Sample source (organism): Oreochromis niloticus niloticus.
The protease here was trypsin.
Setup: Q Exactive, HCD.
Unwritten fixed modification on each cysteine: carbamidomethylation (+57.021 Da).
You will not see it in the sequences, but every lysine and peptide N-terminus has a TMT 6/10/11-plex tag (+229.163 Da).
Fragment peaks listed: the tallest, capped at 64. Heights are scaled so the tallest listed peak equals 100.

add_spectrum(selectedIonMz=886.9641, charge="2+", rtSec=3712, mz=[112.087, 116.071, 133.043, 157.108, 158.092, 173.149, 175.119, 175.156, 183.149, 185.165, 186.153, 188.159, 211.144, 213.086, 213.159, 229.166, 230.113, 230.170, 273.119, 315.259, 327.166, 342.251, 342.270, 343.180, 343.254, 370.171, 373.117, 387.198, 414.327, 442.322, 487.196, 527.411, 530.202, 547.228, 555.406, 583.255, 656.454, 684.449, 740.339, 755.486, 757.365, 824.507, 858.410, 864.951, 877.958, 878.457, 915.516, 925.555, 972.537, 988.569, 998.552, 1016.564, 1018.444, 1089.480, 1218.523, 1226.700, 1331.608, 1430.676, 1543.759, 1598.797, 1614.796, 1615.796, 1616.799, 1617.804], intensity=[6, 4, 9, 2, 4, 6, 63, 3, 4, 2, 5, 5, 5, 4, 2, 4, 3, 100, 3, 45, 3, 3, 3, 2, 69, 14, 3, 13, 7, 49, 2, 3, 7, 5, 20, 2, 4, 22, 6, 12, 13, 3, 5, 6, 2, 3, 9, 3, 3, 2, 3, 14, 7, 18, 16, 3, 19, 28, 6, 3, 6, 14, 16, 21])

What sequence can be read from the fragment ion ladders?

Given a precursor m/z of 886.9641 and a charge of 2+, the neutral mass equals 1771.914 Da.

y series, C-terminal end first, starting from the mass of water plus a proton (19.018):
y1 175.119: +156.101 = R
y3 387.198: +212.079 = a gap, perhaps D + P
y4 547.228: +160.030 = C(+57.02)
y6 757.365: +210.137 = a gap, perhaps L/I + P
y7 858.410: +101.045 = T
y8 1018.444: +160.034 = C(+57.02)
y9 1089.480: +71.036 = A
y10 1218.523: +129.043 = E
y11 1331.608: +113.085 = L/I
y12 1430.676: +99.068 = V
End of the y ladder to MH+: 342.24 = L/I with the terminal +229.16

b-ion series, N-terminus onward, starting at 1.007 (a proton):
b1 343.254: +342.247 = L/I with the terminal +229.16
b2 442.322: +99.068 = V
b3 555.406: +113.084 = L/I
b4 684.449: +129.043 = E
b5 755.486: +71.037 = A
b6 915.516: +160.030 = C(+57.02)
b7 1016.564: +101.048 = T
b9 1226.700: +210.136 = a gap, perhaps L/I + P
b(n) 1598.797: +372.097 = a gap that this step does not resolve
From the last b ion to the whole peptide (MH+, less water): 156.11 = R

These singly charged ions give only part of the sequence: LVLEACT<210.136>C<212.079>R. L stands for leucine or isoleucine, which have the same mass.

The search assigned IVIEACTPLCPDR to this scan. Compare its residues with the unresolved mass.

210.136 = PL (calculated 210.137)
212.079 = PD (calculated 212.080)
Total: 1771.916 Da calculated, 1771.914 Da from the precursor.

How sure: 0.99
Assigned peaks: 112.087 imm R-NH3 | 133.043 imm C(cam) | 157.108 y1-H2O | 158.092 y1-NH3 | 175.119 y1 | 183.149 PL-CO internal | 185.165 VI-CO internal | 211.144 PL internal | 213.086 PD internal | 213.159 VI internal | 230.170 intact tag | 273.119 y2-NH3 | 315.259 a1 | 343.254 b1 | 370.171 y3-NH3 | 373.117 CPD internal | 387.198 y3 | 414.327 a2 | 442.322 b2 | 527.411 a3 | 530.202 y4-NH3 | 547.228 y4 | 555.406 b3 | 583.255 PLCPD internal | 656.454 a4 | 684.449 b4 | 740.339 y6-NH3 | 755.486 b5 | 757.365 y6 | 858.410 y7 | 877.958 prec-H2O²⁺ | 878.457 prec-NH3²⁺ | 915.516 b6 | 988.569 a7 | 998.552 b7-H2O | 1016.564 b7 | 1018.444 y8 | 1089.480 y9 | 1218.523 y10 | 1226.700 b9 | 1331.608 y11 | 1430.676 y12 | 1598.797 b12